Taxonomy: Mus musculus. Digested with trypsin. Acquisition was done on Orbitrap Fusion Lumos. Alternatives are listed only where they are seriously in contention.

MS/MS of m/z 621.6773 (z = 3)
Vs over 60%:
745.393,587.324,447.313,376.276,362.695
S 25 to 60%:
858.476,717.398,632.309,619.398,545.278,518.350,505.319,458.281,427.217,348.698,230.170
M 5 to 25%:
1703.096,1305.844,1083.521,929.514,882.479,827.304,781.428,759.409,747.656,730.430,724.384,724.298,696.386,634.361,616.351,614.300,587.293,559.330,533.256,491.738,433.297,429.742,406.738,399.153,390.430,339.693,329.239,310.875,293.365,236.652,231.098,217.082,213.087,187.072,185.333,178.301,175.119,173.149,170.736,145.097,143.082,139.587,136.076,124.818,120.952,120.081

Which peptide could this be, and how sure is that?
(+229.16)-AEDSLLAADETAAK(+229.16) (prob. 99%)

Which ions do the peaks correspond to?
376.276 → y1+
447.313 → y2+
518.350 → y3+
619.398 → y4+
545.278 → b3+
632.309 → b4+
745.393 → b5+
858.476 → b6+
929.514 → b7+
730.430 → y5-H2O+
614.300 → b4-H2O+
717.398 → a5+
230.170 → tag ion
Probable co-eluting peptide: (+229.16)-VEEHEETFEEK(+229.16), 3+, precursor 621.99. Ions: b2+ 458.281, y2+ 505.319, b3+ 587.324, y3+ 634.361, b4+ 724.384, y4+ 781.428, y5+ 882.479, b7+ 1083.521